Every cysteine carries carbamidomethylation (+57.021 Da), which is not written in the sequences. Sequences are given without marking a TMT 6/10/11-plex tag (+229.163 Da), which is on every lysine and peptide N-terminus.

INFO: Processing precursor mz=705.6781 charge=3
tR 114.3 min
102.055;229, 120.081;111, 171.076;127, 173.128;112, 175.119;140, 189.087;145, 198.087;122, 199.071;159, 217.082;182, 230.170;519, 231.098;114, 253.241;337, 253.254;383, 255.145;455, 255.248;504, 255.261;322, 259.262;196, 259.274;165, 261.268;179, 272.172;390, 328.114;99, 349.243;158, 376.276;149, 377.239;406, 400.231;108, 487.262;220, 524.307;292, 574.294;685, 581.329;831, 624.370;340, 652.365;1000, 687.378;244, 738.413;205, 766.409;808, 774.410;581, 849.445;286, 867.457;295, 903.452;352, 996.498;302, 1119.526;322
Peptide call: FFGANTESEESLSSQPR
Match confidence: 99%
Not ruled out: none
PTMs: only the fixed ones; Elemental formula: C88[13C]4H140N23[15N]O33; Theoretical neutral mass: 2114.0119 Da; Precursor mass error: +0.3 ppm; Share of listed intensity explained: 79%; Bonds covered: 15 of 16; Taxon: Mytilus galloprovincialis; Residues whose order the peaks leave open: S8-E9
Fragment assignments:
mz,ion
102.06,E immonium
120.08,F immonium
175.12,y1
189.09,internal-ES-CO
199.07,internal-ES-H2O
217.08,internal-ES
230.17,whole tag
231.10,internal-TE
255.15,y2-NH3
272.17,y2
349.24,a1
377.24,b1
400.23,y3
487.26,y4
524.31,b2
574.29,y5
581.33,b3
624.37,a4
652.37,b4
687.38,y6
738.41,a5
766.41,b5
774.41,y7
849.45,b6-H2O
867.46,b6
903.45,y8
996.50,b7
1119.53,y10

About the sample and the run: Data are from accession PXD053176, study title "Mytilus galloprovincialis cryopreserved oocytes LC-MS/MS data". Sample species: Mytilus galloprovincialis. Sample conditions: material: oocytes; multiplexed conditions: seawater control, DMSO 1.5 M, ethylene glycol 1.5 M, each cryoprotectant with flash freezing or monitored slow freezing; fraction: 4. Digestion of the proteins employed trypsin. Acquired on LTQ Orbitrap Elite.